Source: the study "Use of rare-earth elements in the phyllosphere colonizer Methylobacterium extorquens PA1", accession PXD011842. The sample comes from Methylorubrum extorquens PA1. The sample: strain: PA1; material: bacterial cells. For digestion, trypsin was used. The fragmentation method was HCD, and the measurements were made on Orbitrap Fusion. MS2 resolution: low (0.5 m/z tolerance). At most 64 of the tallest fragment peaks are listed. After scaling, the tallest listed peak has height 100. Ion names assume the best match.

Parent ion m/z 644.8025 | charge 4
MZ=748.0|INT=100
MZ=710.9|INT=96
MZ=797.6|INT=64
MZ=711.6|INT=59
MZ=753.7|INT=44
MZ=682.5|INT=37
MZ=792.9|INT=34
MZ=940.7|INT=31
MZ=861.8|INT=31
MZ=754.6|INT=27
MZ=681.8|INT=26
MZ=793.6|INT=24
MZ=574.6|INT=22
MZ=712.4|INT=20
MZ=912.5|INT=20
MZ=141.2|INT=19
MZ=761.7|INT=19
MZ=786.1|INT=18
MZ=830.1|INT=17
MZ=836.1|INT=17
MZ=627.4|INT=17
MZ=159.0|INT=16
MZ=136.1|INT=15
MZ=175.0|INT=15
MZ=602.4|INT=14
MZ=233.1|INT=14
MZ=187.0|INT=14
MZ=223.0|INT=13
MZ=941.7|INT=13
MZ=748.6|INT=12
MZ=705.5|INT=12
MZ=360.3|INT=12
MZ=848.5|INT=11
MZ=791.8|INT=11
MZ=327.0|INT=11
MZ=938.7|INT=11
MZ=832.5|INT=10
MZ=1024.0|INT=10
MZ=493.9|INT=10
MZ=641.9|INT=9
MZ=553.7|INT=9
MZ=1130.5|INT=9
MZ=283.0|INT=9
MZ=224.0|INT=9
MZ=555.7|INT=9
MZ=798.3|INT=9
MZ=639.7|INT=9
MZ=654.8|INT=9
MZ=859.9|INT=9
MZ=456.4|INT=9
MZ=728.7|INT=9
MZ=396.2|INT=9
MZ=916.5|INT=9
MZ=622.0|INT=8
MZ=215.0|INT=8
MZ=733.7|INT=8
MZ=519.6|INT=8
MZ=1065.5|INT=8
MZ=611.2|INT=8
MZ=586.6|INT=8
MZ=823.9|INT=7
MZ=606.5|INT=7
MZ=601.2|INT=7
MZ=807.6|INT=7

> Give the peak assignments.
imm(Y) 136.1, a2 159.0, y1 175.0, b2 187.0, y7^2 456.4, y17^3 681.8, y18^3 710.9, y12^2 711.6, y19^3 753.7, y13^2 792.9, y20^3 797.6, y14^2 861.8, b17^2 938.7, y16^2 940.7, y18^2 1065.5, y19^2 1130.5

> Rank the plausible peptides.
ADMESYGTHYIGRPSPLYYAER, probability 0.99

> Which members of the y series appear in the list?
y1, y7, y12, y13, y14, y16, y17, y18, y19 and y20.